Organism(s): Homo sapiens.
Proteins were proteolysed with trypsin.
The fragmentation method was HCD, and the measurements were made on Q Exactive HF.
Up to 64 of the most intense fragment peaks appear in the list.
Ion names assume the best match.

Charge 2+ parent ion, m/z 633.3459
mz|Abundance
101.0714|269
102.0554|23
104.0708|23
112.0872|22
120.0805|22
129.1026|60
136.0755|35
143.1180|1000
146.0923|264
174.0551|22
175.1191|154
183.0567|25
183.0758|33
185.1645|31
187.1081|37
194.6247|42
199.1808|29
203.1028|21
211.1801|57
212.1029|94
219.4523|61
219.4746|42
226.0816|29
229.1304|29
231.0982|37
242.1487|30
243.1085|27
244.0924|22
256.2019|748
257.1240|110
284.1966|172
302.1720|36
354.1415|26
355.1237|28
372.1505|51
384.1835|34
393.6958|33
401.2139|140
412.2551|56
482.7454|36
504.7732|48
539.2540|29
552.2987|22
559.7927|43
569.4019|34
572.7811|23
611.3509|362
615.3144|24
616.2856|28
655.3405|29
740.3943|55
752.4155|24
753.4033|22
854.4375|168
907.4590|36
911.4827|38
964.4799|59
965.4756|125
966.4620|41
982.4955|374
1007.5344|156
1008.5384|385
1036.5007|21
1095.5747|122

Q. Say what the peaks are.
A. y1+ +R (175.1191) | y3+ +PE (401.2139) | y5+ +PL (611.3509) | y6+ +E (740.3943) | y7+ +N (854.4375) | y8+ +Q (982.4955) | y9+ +L (1095.5747) | b2+ +(+57.02)-IL (284.1966) | b3+ +Q (412.2551) | b5+ +NE (655.3405) | y3-NH3+ (384.1835) | y8-H2O+ (964.4799) | y8-NH3+ (965.4756) | y8-H2O++ (482.7454) | a1+ (143.1180) | a2+ (256.2019) | int. NE-H2O (226.0816) | int. LQ (242.1487) | int. QN (243.1085) | int. NE (244.0924) | int. QNE-H2O (354.1415) | int. QNE (372.1505) | imm(Q) (101.0714) | imm(E) (102.0554) | imm(R-NH3) (112.0872)

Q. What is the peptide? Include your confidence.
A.
* (+57.02)-ILQNEPLPER | very likely, 85%